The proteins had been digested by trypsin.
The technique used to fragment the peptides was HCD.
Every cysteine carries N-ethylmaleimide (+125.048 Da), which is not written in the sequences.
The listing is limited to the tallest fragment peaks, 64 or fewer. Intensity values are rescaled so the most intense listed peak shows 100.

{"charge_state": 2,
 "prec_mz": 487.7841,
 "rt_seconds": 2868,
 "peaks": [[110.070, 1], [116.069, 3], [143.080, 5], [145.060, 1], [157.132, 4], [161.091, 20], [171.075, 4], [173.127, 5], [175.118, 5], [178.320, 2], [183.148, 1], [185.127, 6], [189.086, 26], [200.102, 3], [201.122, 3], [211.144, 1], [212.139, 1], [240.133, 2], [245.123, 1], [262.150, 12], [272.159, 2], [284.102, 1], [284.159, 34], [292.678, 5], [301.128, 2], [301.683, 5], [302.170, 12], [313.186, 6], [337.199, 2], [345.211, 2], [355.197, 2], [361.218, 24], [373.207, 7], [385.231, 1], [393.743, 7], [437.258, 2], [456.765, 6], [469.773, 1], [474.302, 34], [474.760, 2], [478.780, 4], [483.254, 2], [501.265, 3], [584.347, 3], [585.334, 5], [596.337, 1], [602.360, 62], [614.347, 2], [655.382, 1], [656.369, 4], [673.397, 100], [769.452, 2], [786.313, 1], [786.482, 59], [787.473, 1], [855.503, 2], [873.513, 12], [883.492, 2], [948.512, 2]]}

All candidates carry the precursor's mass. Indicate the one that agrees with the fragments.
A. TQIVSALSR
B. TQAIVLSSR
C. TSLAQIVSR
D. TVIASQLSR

C

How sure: 99%
Explained peaks: 175.118 = y1, 262.150 = y2, 361.218 = y3, 474.302 = y4, 602.360 = y5, 301.683 = y5^2+, 673.397 = y6, 337.199 = y6^2+, 786.482 = y7, 393.743 = y7^2+, 873.513 = y8, 437.258 = y8^2+, 189.086 = b2, 302.170 = b3, 373.207 = b4, 501.265 = b5, 614.347 = b6, 245.123 = y2-NH3, 584.347 = y5-H2O, 585.334 = y5-NH3, 292.678 = y5-H2O^2+, 655.382 = y6-H2O, 656.369 = y6-NH3, 769.452 = y7-NH3, 385.231 = y7-NH3^2+, 855.503 = y8-H2O, 171.075 = b2-H2O, 284.159 = b3-H2O, 355.197 = b4-H2O, 483.254 = b5-H2O, 596.337 = b6-H2O, 161.091 = a2, 345.211 = a4, 478.780 = parent-H2O^2+, 157.132 = int. LA-CO, 173.127 = int. SL-CO, 185.127 = int. LA, 200.102 = int. AQ, 201.122 = int. SL, 272.159 = int. SLA, 313.186 = int. LAQ